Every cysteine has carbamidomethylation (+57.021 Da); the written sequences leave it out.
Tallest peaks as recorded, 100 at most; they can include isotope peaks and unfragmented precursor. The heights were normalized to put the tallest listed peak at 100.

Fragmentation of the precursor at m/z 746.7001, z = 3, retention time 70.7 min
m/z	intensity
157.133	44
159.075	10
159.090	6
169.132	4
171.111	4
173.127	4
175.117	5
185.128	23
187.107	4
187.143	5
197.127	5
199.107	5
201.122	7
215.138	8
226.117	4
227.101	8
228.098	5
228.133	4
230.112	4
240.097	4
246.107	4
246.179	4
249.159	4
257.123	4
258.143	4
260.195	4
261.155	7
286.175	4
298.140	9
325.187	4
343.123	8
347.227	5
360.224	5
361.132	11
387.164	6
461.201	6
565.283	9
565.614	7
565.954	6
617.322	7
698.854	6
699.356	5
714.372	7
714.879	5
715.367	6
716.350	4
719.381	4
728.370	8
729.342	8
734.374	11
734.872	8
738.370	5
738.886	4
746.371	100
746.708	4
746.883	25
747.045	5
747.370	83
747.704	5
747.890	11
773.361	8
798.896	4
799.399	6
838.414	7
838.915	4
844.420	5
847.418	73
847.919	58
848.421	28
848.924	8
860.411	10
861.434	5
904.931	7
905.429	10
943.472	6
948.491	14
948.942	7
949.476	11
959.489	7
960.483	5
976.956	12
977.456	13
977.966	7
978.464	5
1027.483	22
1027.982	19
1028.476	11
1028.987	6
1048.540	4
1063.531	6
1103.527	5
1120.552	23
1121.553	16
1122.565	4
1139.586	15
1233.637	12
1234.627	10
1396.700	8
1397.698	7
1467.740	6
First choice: ALTGSDPEAYIGDSTRQETVK, 99%
Modified residues: none | Formula: C94H152N26O37 | Mass error: -1.2 ppm | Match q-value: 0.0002 | Observed mass: 2237.078 Da | Stretches of unproven order: A1-L2, G4-S5, D13-E18, V20-K21
Assignments: 246.179 is y2, 347.227 is y3, 1063.531 is y9, 1120.552 is y10, 1233.637 is y11, 617.322 is y11^2, 1396.700 is y12, 698.854 is y12^2, 1467.740 is y13, 734.374 is y13^2, 798.896 is y14^2, 847.418 is y15^2, 904.931 is y16^2, 976.956 is y18^2, 1027.483 is y19^2, 185.128 is b2, 286.175 is b3, 1103.527 is y10-NH3, 838.414 is y15-H2O^2, 325.187 is b4-H2O, 157.133 is a2, 159.075 is TG internal, 171.111 is IG internal, 173.127 is TV-CO internal, 187.143 is LT-CO internal, 197.127 is LT-H2O internal, 199.107 is PE-CO internal, 201.122 is TV internal, 215.138 is LT internal, 227.101 is PE internal, 228.098 is TGS-H2O internal, 246.107 is TGS internal, 298.140 is PEA internal, 361.132 is TGSD internal, 461.201 is PEAY internal, 699.356 is y12^2 M+1, 734.872 is y13^2 M+1, 799.399 is y14^2 M+1, 838.915 is y15-H2O^2 M+1, 847.919 is y15^2 M+1, 848.421 is y15^2 M+2, 848.924 is y15^2 M+3, 905.429 is y16^2 M+1, 977.456 is y18^2 M+1, 977.966 is y18^2 M+2, 978.464 is y18^2 M+3, 1027.982 is y19^2 M+1, 1028.476 is y19^2 M+2, 1028.987 is y19^2 M+3, 1121.553 is y10 M+1, 1122.565 is y10 M+2, 1397.698 is y12 M+1

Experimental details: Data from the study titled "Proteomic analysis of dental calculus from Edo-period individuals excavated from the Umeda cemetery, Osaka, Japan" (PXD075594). Calculus (<10 mg) decalcified with EDTA (Tryps-IN protocol); EDTA supernatant and washed pellet fractions digested with trypsin and Lys-C, C18 StageTip cleanup; LC-MS/MS on Orbitrap Q Exactive Plus. Sample details: organism: Homo sapiens; material: dental calculus (archaeological). The digest was prepared with trypsin. Tandem mass spectra were obtained on Q Exactive Plus by means of HCD fragmentation.